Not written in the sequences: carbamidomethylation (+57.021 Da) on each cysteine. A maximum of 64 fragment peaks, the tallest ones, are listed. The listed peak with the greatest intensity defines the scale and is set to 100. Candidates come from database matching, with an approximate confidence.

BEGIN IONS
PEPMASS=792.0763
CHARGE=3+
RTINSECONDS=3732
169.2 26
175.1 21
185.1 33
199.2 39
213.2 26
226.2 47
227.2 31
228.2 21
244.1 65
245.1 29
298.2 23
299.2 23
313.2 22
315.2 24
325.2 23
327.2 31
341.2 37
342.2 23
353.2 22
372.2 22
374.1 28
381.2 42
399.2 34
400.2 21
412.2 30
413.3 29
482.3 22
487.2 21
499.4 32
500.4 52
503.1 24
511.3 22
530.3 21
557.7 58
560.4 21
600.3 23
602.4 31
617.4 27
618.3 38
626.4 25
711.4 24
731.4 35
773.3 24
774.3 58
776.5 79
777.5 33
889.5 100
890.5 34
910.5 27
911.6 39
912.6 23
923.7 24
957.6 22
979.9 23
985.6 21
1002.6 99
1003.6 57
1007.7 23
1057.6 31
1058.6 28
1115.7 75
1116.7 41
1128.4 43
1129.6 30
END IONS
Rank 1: QDATLDEEEDIIIIYNRVPK
How sure: firm
Calculated monoisotopic mass: 2373.2064 Da; Intensity explained: 41%; Cleavages seen: 8 of 19; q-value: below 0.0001; Protein match: Heparan sulfate 2-O-sulfotransferase 1 (Hs2st1, Q8R3H7); Protein positions: 64-83; Measured neutral mass: 2373.207 Da; Residues whose order the peaks leave open: Q1-A3, T4-L5, D6-E7, E8-I11, Y15-N16, R17-K20
Interpreted peaks: 889.5 = y7, 1002.6 = y8, 776.5 = y6, 1115.7 = y9, 244.1 = y2 or b2, 1003.6 = y8 isotope, 226.2 = y2-H2O, 1116.7 = y9 isotope, 399.2 = b4-NH3, 890.5 = y7 isotope, 777.5 = y6 isotope, 499.4 = y4, 626.4 = b6-H2O, 315.2 = b3, 923.7 = y15++, 773.3 = b7, 1007.7 = b17-H2O++, 298.2 = b3-NH3, 325.2 = y3-H2O, 511.3 = b5-H2O, 985.6 = y8-NH3

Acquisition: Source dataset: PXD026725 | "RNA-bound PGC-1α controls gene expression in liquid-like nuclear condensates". The specimen is from Mus musculus. Digestion of the proteins employed trypsin. Fragments were measured at unit resolution, so match them within 0.5 m/z.